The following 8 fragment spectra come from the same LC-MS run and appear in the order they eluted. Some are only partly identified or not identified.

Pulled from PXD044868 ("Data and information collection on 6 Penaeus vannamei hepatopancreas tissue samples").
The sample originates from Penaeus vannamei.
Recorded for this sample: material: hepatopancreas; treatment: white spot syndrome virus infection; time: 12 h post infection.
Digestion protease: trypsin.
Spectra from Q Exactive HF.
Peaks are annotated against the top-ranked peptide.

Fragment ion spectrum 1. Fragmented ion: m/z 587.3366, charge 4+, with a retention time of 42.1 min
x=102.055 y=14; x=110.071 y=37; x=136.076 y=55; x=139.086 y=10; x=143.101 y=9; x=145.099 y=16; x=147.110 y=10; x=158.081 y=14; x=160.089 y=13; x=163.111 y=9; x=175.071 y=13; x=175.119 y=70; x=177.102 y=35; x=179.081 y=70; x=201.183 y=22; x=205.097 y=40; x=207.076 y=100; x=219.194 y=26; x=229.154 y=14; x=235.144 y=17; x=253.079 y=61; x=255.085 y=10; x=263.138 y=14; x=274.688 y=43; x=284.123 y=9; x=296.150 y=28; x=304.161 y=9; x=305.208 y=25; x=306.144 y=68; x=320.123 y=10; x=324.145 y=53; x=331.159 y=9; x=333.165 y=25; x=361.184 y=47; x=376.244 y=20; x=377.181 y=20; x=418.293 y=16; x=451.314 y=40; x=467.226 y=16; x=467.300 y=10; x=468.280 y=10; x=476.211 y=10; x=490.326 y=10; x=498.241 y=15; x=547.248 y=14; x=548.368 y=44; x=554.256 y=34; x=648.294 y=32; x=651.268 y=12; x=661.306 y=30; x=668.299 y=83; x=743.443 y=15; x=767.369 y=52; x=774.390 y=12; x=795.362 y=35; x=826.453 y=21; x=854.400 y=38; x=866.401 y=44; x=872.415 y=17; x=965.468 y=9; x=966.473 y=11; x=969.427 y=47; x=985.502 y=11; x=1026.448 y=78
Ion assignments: {"451.314": "y1 +K(itraq8)", "548.368": "y2 +P", "274.688": "y2²⁺", "418.293": "b1 +(itraq8)-I", "490.326": "b3²⁺ +EK(itraq8)", "826.453": "b9²⁺", "102.055": "E immonium"}
ID: (itraq8)-IEK(itraq8)LEEN(deam)GEFPK(itraq8)
How sure: 45%

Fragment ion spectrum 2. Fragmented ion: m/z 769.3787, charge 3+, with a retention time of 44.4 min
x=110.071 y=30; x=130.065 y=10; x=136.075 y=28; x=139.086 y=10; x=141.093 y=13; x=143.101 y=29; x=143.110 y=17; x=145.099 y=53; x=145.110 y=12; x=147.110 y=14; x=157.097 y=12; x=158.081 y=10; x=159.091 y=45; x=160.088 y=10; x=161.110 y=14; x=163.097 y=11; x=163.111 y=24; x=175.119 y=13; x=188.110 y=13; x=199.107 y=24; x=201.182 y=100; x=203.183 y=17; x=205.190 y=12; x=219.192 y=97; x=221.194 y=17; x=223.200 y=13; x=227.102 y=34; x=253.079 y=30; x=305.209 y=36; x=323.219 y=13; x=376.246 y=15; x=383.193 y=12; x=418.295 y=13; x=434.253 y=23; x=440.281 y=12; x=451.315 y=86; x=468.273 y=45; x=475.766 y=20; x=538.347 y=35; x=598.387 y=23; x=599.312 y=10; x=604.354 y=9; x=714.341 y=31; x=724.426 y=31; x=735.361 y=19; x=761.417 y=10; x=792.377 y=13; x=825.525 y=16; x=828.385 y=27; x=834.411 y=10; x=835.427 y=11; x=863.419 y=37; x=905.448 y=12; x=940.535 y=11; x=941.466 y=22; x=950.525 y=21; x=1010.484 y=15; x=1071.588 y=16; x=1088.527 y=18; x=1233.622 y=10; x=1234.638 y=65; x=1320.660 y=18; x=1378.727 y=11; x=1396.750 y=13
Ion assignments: {"451.315": "y1 +K(itraq8)", "538.347": "y2 +S", "724.426": "y3 +W", "950.525": "y5 +PE", "475.766": "y5²⁺", "434.253": "b1 +(itraq8)-E", "735.361": "b3 +WN(deam)", "792.377": "b4 +G", "863.419": "b5 +A", "1010.484": "b6 +F", "835.427": "a5", "159.091": "W immonium", "305.209": "whole tag"}
ID: (itraq8)-EWN(deam)GAFSDGSPEWSK(itraq8)
How sure: 98%
Calculated mass: 2305.1113 Da | Error: +1.3 ppm | Organism: Penaeus vannamei

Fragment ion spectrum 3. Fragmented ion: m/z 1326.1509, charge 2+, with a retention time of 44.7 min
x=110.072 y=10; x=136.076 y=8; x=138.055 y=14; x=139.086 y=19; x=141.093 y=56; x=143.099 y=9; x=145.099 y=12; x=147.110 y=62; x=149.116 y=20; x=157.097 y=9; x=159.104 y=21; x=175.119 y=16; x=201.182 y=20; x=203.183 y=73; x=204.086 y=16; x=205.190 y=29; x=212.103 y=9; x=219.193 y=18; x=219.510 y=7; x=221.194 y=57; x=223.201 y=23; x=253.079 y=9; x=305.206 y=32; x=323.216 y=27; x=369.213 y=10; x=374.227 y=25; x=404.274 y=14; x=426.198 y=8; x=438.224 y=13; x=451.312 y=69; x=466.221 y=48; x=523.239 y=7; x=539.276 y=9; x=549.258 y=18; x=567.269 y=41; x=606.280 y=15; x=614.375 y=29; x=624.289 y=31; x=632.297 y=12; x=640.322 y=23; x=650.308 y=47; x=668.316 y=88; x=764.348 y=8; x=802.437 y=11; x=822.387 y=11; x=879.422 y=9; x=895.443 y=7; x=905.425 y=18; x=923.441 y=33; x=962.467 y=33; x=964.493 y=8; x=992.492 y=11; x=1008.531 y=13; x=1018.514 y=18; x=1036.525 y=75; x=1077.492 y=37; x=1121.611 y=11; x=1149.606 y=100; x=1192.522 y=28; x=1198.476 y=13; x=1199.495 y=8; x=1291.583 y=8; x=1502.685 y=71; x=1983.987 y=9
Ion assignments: none made
ID: unknown

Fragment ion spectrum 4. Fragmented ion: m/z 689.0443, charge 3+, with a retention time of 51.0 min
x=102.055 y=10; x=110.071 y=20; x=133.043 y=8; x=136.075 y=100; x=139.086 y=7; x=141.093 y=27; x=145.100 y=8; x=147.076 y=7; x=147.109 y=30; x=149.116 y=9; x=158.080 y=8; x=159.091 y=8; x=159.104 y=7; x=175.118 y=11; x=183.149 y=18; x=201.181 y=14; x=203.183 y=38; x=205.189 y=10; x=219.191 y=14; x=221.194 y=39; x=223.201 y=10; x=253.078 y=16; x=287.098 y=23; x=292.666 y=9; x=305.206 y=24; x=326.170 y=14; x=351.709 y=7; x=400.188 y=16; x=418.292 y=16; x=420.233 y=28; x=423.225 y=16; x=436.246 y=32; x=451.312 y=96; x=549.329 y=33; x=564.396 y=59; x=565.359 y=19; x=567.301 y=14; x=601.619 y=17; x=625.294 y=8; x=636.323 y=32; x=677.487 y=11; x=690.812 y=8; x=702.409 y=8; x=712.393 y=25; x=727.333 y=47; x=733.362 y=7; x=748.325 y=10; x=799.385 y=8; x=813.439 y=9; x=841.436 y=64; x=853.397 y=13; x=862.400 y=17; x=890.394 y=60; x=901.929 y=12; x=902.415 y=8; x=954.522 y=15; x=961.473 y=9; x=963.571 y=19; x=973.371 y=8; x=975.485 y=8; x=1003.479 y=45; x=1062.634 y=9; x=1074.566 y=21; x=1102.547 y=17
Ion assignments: {"451.312": "y1 +K(itraq8)", "564.396": "y2 +L", "677.487": "y3 +L", "963.571": "y6 +N(deam)GN", "1062.634": "y7 +V", "420.233": "b1 +(itraq8)-D", "567.301": "b2 +F", "727.333": "b3 +C(cam)", "890.394": "b4 +Y", "1003.479": "b5 +L", "1102.547": "b6 +V", "862.400": "a4", "975.485": "a5", "287.098": "internal-N(deam)GN", "133.043": "C(cam) immonium", "136.075": "Y immonium"}
ID: (itraq8)-DFC(cam)YLVN(deam)GNLLK(itraq8)
How sure: 80%
Not ruled out: (itraq8)-DFC(cam)YLVNGN(deam)LLK(itraq8) (10%)

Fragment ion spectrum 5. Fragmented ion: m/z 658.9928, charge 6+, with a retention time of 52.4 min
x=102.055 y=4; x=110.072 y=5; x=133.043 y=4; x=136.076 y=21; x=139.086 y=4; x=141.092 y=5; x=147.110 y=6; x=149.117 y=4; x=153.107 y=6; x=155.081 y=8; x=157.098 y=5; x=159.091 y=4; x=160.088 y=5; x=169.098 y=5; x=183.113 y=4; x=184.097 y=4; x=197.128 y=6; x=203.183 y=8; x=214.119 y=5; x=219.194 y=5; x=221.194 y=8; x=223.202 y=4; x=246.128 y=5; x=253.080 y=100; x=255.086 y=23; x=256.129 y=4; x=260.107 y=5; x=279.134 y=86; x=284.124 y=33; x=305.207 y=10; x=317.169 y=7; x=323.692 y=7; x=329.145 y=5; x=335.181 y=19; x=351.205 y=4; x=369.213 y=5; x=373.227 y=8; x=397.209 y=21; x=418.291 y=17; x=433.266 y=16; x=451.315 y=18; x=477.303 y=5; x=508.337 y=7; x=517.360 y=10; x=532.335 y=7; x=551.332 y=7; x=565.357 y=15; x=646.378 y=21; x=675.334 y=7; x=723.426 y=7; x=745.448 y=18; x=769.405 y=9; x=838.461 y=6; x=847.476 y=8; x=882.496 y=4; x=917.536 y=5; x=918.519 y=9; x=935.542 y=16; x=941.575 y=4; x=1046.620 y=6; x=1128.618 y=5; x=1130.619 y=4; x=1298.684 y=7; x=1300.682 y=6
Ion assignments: {"451.315": "y1 +K(itraq8)", "508.337": "y2 +G", "565.357": "y3 +G", "723.426": "y5 +GT", "838.461": "y6 +D", "433.266": "b1 +(itraq8)-Q", "532.335": "b2 +V", "646.378": "b3 +N", "745.448": "b4 +V", "941.575": "b6 +PV", "133.043": "C(cam) immonium", "136.076": "Y immonium"}
ID: (itraq8)-QVNVPVMTNN(deam)DC(cam)DSVYGIVGDGVVC(cam)IDGTGGK(itraq8)
How sure: 35%
Not ruled out: (itraq8)-QVNVPVMTN(deam)NDC(cam)DSVYGIVGDGVVC(cam)IDGTGGK(itraq8) (30%); (itraq8)-QVNVPVMTNNDC(cam)DSVYGIVGDGVVC(cam)IDGTGGK(itraq8) picked at isotope +1 (25%)
A deamidated peptide is hard to tell from a heavier isotope of the unmodified one.
Organism: Penaeus vannamei

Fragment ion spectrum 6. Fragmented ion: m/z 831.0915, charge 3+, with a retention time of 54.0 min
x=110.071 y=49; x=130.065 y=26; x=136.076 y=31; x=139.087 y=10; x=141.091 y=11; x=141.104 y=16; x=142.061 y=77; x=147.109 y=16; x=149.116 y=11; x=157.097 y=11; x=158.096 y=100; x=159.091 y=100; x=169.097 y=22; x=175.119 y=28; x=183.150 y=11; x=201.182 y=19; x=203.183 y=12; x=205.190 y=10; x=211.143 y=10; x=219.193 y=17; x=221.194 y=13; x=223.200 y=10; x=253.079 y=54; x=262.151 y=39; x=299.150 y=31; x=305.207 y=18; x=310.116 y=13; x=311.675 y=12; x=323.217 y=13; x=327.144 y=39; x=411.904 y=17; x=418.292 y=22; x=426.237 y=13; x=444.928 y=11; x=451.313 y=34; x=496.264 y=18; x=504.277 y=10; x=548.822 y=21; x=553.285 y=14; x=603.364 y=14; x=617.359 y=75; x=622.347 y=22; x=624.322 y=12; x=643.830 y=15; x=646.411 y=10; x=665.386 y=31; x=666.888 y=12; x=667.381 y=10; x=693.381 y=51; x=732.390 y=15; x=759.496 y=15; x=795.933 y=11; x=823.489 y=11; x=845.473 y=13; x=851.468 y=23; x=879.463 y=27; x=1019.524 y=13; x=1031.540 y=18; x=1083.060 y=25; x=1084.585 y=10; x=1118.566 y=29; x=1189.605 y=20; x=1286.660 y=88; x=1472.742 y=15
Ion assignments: {"175.119": "y1 +R", "262.151": "y2 +S", "504.277": "y4 +VE(me)", "617.359": "y5 +I", "732.390": "y6 +D", "845.473": "y7 +I", "1031.540": "y9 +GE", "1118.566": "y10 +S", "1189.605": "y11 +A", "1286.660": "y12 +P", "643.830": "y12²⁺", "1472.742": "y13 +W", "1019.524": "b6", "136.076": "Y immonium", "159.091": "W immonium"}
ID: (itraq8)-NWPYGPWPASGEIDIVE(me)SR
How sure: 90%
Calculated mass: 2490.2486 Da | Error: +1.6 ppm | Organism: Penaeus vannamei

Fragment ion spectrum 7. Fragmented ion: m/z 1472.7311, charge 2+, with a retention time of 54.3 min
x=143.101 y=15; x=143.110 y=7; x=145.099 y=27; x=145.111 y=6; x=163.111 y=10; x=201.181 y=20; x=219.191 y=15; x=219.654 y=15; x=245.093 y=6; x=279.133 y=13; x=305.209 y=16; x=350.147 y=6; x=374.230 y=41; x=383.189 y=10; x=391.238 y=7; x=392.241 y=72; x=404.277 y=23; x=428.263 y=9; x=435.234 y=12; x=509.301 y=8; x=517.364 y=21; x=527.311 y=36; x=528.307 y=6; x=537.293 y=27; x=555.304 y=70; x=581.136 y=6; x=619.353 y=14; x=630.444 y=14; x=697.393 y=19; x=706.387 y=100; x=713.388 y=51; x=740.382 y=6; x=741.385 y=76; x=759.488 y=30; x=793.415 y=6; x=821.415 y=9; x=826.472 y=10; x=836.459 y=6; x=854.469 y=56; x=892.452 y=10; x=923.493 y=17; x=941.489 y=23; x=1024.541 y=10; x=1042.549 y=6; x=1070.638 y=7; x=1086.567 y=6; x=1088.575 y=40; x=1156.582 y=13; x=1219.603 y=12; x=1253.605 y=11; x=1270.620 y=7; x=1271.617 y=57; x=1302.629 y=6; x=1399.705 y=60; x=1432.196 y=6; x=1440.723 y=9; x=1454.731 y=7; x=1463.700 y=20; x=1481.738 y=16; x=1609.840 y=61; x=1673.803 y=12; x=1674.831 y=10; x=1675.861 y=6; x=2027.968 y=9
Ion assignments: {"279.133": "y2 +PY", "435.234": "y3 +R", "619.353": "y5 +AI", "706.387": "y6 +S", "821.415": "y7 +D", "892.452": "y8 +A", "1088.575": "y10 +PV", "1219.603": "y11 +M", "1463.700": "y13 +PM(ox)", "392.241": "b1 +(itraq8)-S", "555.304": "b2 +Y", "741.385": "b3 +W", "854.469": "b4 +L", "941.489": "b5 +S", "1042.549": "b6 +T", "1156.582": "b7 +N", "1271.617": "b8 +D", "1481.738": "b10 +PI", "1399.705": "y13-CH4SO", "1609.840": "y15-CH4SO", "537.293": "b2-H2O", "836.459": "b4-H2O", "923.493": "b5-H2O", "1024.541": "b6-H2O", "1253.605": "b8-H2O", "527.311": "a2", "713.388": "a3", "826.472": "a4", "1440.723": "precursor-CH4SO²⁺", "245.093": "internal-PM(ox)", "350.147": "internal-YW", "383.189": "internal-PVAD", "428.263": "internal-SAIR"}
ID: (itraq8)-SYWLSTNDPIPM(ox)MPVADSAIRPY
How sure: 65%
Not ruled out: (itraq8)-SYWLSTNDPIP(ox)MMPVADSAIRPY (20%); (itraq8)-SYWLSTNDPIPMM(ox)PVADSAIRPY (10%)
Positional isomers that this scan does not fully resolve.
Organism: Penaeus vannamei

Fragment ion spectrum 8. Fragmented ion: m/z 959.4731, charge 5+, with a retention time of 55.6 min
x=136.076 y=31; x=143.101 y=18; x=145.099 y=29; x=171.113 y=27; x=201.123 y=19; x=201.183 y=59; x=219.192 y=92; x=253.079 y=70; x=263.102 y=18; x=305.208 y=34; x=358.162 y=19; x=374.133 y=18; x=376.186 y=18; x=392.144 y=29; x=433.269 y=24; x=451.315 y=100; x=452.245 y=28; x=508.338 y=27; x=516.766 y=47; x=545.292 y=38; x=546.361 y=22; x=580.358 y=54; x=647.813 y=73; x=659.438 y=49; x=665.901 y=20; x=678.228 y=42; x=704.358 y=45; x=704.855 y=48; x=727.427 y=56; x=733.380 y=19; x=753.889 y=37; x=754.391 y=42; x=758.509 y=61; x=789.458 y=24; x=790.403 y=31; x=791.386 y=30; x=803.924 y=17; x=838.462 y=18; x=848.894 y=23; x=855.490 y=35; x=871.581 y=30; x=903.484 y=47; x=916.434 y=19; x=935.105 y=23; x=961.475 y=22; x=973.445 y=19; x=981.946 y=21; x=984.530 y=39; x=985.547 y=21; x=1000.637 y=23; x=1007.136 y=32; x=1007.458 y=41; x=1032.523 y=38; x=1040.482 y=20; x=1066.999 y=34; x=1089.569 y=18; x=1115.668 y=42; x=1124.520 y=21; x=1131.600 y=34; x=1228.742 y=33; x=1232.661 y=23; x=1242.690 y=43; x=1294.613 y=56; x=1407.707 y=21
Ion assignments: {"451.315": "y1 +K(itraq8)", "508.338": "y2 +G", "789.458": "y5 +GSH", "1089.569": "y7 +HY", "545.292": "y7²⁺", "733.380": "b4", "790.403": "b5 +G", "903.484": "b6 +L", "1032.523": "b7 +E", "1294.613": "b9 +FD", "1407.707": "b10 +L", "374.133": "internal-EFD-H2O", "376.186": "internal-FDL", "392.144": "internal-EFD", "136.076": "Y immonium"}
ID: (itraq8)-GNEQGLEFDLVVAVTDGAADAAVDGLHENTEFNHYGSHGK(itraq8) picked at isotope +1
How sure: 45%
Not ruled out: (itraq8)-GNEQGLEFDLVVAVTDGAADAAVDGLHENTEFN(deam)HYGSHGK(itraq8) (35%)
A deamidated peptide is hard to tell from a heavier isotope of the unmodified one.